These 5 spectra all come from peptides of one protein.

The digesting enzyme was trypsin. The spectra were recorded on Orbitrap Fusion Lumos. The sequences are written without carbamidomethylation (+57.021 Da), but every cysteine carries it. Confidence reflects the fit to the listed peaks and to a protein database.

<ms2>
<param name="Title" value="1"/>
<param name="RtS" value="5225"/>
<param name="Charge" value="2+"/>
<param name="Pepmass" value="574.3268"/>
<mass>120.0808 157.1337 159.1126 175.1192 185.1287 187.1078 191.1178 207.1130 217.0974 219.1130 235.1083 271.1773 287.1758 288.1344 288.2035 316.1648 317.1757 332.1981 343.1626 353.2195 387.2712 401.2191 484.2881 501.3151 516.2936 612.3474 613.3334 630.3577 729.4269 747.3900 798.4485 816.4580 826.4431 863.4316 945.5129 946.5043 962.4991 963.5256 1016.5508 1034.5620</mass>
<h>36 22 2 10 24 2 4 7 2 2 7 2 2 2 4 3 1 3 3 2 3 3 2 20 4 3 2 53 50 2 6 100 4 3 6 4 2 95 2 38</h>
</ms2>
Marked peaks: 175.1192: y1, 288.2035: y2, 387.2712: y3, 501.3151: y4, 630.3577: y5, 729.4269: y6, 816.4580: y7, 963.5256: y8, 1034.5620: y9, 185.1287: b2, 332.1981: b3, 271.1773: y2-NH3, 484.2881: y4-NH3, 612.3474: y5-H2O, 613.3334: y5-NH3, 798.4485: y7-H2O, 945.5129: y8-H2O, 946.5043: y8-NH3, 1016.5508: y9-H2O, 401.2191: b4-H2O, 157.1337: a2, 159.1126: internal-SV-CO, 187.1078: internal-SV, 191.1178: internal-AF-CO, 207.1130: internal-FS-CO, 217.0974: internal-FS-H2O, 219.1130: internal-AF, 235.1083: internal-FS, 343.1626: internal-VEN, 120.0808: imm F
Best candidate: LAFSVENVLR
Confidence: 0.99
Could also be: none

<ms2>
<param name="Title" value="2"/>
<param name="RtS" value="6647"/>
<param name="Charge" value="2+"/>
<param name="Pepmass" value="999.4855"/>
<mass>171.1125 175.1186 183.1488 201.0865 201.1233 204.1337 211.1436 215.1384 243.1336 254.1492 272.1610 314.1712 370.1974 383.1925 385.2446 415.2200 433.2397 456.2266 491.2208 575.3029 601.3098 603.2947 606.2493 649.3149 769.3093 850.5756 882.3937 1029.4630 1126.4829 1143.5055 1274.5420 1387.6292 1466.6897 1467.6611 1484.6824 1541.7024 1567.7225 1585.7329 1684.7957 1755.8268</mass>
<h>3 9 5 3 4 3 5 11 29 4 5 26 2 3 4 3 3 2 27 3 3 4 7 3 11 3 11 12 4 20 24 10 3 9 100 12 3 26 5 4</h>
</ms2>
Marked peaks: 175.1186: y1, 491.2208: y4, 606.2493: y5, 769.3093: y6, 882.3937: y7, 1029.4630: y8, 1143.5055: y9, 1274.5420: y10, 1387.6292: y11, 1484.6824: y12, 1585.7329: y13, 1684.7957: y14, 1755.8268: y15, 243.1336: b2, 314.1712: b3, 1126.4829: y9-NH3, 1467.6611: y12-NH3, 1567.7225: y13-H2O, 215.1384: a2, 171.1125: internal-AV, 183.1488: internal-PL-CO, 201.0865: internal-EA, 201.1233: internal-VT, 211.1436: internal-PL, 254.1492: internal-AVT-H2O, 272.1610: internal-AVT, 456.2266: internal-PLMN, 603.2947: internal-PLMNF
Best candidate: LEAVTPLMNFLYDSNDR
Confidence: 0.99
Could also be: none

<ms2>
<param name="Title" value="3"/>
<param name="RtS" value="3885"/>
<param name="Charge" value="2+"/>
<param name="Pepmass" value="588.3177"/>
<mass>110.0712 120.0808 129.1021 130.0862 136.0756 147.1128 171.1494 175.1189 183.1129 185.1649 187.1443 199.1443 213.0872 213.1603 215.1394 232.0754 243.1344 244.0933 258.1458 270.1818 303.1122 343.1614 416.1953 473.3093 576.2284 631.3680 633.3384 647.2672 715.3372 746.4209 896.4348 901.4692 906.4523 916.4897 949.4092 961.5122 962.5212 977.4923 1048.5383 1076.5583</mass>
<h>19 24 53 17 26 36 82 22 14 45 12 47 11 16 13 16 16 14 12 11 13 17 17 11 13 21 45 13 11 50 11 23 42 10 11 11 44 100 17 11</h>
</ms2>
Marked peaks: 147.1128: y1, 473.3093: y5, 633.3384: y6, 746.4209: y7, 906.4523: y8, 977.4923: y9, 1076.5583: y10, 199.1443: b2, 270.1818: b3, 129.1021: y1-H2O, 130.0862: y1-NH3, 171.1494: a2, 232.0754: internal-AC, 303.1122: internal-CAA, 416.1953: internal-ICAA
Best candidate: VVACICAALAK
Confidence: 0.99
Could also be: none

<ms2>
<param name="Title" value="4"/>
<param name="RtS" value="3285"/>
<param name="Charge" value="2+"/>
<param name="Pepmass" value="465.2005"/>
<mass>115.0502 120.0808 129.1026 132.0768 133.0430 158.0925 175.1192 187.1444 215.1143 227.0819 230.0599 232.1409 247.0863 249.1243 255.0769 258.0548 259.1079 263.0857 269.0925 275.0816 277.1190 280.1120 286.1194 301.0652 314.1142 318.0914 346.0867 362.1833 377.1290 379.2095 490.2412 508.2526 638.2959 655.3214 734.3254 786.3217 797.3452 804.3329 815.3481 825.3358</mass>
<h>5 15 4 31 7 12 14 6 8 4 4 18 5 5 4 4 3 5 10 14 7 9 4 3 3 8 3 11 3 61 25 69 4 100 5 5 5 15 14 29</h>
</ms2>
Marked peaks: 175.1192: y1, 232.1409: y2, 379.2095: y3, 508.2526: y4, 655.3214: y5, 815.3481: y6, 275.0816: b2, 158.0925: y1-NH3, 215.1143: y2-NH3, 362.1833: y3-NH3, 490.2412: y4-H2O, 638.2959: y5-NH3, 797.3452: y6-H2O, 258.0548: b2-NH3, 247.0863: a2, 249.1243: internal-FE-CO, 259.1079: internal-FE-H2O, 277.1190: internal-FE, 120.0808: imm F, 133.0430: imm C(cam)
Best candidate: NCFEFGR
Confidence: 0.99
Could also be: none

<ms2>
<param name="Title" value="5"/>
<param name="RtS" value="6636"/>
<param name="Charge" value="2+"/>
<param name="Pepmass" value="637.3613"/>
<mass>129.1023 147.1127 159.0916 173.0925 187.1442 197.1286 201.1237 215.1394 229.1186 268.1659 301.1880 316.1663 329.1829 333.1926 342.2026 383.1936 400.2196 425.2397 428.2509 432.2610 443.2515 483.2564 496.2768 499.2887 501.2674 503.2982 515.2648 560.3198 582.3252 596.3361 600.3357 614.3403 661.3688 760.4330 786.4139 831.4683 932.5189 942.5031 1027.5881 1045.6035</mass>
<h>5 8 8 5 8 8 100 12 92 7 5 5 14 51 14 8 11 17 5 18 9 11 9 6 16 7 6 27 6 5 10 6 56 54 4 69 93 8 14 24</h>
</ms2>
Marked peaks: 147.1127: y1, 333.1926: y2, 432.2610: y3, 503.2982: y4, 560.3198: y5, 661.3688: y6, 760.4330: y7, 831.4683: y8, 932.5189: y9, 1045.6035: y10, 229.1186: b2, 342.2026: b3, 443.2515: b4, 129.1023: y1-H2O, 316.1663: y2-NH3, 1027.5881: y10-H2O, 425.2397: b4-H2O, 496.2768: b5-H2O, 201.1237: a2, 173.0925: internal-TA, 187.1442: internal-LT-CO, 197.1286: internal-LT-H2O, 215.1394: internal-LT, 329.1829: internal-AVTG, 159.0916: imm W
Best candidate: DLLTAVTGAVWK
Confidence: 0.99
Could also be: none

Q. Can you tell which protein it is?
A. Armadillo repeat-containing domain-containing protein (g.29962, A0A1B6G3K0, Cuerna arida).

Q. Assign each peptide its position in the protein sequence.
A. DLLTAVTGAVWK (169-180), LAFSVENVLR (181-190), VVACICAALAK (336-346), NCFEFGR (395-401), LEAVTPLMNFLYDSNDR (402-418).

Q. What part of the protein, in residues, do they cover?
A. They account for 57 of the protein's 488 residues (12%).